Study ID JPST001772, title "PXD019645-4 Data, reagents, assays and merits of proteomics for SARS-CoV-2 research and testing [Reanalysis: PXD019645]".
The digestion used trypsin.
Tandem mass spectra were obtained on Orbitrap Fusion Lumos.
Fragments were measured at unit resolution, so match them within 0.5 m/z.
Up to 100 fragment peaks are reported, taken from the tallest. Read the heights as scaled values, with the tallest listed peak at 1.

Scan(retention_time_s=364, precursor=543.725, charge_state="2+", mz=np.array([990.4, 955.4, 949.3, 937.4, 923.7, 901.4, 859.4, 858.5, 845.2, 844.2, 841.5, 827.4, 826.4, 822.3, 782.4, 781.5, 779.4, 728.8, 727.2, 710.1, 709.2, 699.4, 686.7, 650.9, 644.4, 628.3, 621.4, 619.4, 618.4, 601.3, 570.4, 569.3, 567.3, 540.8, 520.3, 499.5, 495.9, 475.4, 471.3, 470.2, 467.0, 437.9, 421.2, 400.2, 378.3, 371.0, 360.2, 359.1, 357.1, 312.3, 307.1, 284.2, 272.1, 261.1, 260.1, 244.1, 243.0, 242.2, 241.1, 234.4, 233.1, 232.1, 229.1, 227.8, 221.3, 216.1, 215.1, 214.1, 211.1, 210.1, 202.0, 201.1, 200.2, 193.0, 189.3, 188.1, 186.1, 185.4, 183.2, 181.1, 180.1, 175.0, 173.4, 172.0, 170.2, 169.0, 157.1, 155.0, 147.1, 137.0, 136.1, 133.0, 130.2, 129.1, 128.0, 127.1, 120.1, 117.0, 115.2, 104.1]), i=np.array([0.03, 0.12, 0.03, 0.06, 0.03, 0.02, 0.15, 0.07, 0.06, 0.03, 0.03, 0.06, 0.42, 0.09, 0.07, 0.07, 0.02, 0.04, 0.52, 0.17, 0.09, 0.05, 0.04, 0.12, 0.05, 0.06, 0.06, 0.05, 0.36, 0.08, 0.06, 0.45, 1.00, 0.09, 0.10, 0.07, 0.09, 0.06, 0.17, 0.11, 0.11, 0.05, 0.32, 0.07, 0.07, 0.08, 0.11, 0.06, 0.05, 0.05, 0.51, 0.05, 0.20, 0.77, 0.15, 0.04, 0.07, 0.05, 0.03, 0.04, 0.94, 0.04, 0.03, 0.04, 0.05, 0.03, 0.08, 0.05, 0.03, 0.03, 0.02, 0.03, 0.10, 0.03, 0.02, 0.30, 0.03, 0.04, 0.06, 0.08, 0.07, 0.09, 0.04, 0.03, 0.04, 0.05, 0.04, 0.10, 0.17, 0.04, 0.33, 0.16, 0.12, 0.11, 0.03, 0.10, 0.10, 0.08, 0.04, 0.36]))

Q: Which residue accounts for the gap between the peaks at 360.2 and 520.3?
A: The gap amounts to 160.1; the matching residue is cysteine (C) with carbamidomethylation at residue mass 160.0.

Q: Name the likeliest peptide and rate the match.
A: MEVC[+57.0215]PYC[+57.0215]K, 99%

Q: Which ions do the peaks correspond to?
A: 567.3 y4, 233.1 a2, 261.1 b2, 727.2 y5, 307.1 y2, 826.4 y6, 136.1 immonium Y, 147.1 y1, 955.4 y7, 130.2 y1-NH3, 129.1 y1-H2O, 360.2 b3, 470.2 y3, 520.3 b4, 709.2 y5-H2O, 243.0 b2-H2O, 827.4 y6 M+1, 937.4 y7-H2O

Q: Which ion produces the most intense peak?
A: Peak at m/z 567.3, assigned y4: the last 4 residues (PYCK), charge 1+.

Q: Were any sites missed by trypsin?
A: None present.

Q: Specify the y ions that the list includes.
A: y1, y2, y3, y4, y5, y6 and y7.